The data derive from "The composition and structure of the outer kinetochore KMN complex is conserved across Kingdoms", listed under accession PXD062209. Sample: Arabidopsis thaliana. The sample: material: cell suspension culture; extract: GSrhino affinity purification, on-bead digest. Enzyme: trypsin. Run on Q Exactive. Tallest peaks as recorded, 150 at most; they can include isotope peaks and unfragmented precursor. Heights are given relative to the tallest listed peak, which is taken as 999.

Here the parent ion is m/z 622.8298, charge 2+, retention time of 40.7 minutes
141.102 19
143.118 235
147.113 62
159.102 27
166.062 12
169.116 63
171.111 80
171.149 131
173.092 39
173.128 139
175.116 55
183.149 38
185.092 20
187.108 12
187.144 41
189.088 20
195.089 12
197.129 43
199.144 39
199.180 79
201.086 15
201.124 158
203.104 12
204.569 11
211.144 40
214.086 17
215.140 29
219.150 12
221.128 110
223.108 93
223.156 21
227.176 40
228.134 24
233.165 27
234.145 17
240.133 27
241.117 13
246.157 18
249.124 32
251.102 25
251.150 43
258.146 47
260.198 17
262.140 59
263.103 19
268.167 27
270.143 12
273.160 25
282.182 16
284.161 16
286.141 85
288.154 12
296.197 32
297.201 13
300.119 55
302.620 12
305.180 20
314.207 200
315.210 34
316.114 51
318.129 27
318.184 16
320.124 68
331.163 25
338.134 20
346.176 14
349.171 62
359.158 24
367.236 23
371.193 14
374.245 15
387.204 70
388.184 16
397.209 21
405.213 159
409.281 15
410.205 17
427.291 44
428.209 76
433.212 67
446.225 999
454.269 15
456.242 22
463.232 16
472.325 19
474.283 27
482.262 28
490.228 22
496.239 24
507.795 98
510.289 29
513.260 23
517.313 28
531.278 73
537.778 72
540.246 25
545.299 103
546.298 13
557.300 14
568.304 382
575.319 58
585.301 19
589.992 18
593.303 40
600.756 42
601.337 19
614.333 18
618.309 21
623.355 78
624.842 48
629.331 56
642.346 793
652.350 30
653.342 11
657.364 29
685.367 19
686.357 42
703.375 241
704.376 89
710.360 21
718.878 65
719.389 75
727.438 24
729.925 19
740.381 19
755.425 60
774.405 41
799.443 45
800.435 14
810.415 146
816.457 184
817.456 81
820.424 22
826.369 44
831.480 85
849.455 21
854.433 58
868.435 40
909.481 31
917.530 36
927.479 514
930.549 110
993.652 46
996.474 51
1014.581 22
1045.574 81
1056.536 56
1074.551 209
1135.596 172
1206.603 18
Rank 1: GIFN[Deamidated]GLPVPSDK
Estimated probability: 0.99
Runners-up: -
Formula: C57H89N13O18; Theoretical neutral mass: 1243.6449 Da; Precursor mass error: +0.2 ppm; Intensity explained: 44%; Bonds covered: 10 of 11; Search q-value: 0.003
Marked peaks: y4 = 446.225, y6 = 642.346, y9 = 927.479, a2 = 143.118, y10 = 1074.551, a4 = 405.213, y5 = 545.299, internal N[Deamidated]GL = 286.141, b2 = 171.111, y4-18 = 428.209, y10^2+ = 537.778, internal FN[Deamidated]G = 320.124, b4 = 433.212, y3 = 349.171, y1 = 147.113, y7 = 755.425, y2 = 262.140, y10-18 = 1056.536, internal PSD = 300.119, b8 = 799.443, internal PV = 197.129, internal LP = 211.144, internal LP-28 = 183.149, y9-18 = 909.481, internal GLP = 268.167, y3-18 = 331.163, internal PVPSD = 496.239, internal GLPV = 367.236, b5 = 490.228, internal PS = 185.092, internal FN[Deamidated] = 263.103, b6-18 = 585.301, b3 = 318.184, internal VPS = 284.161, y5 M+1 = 546.298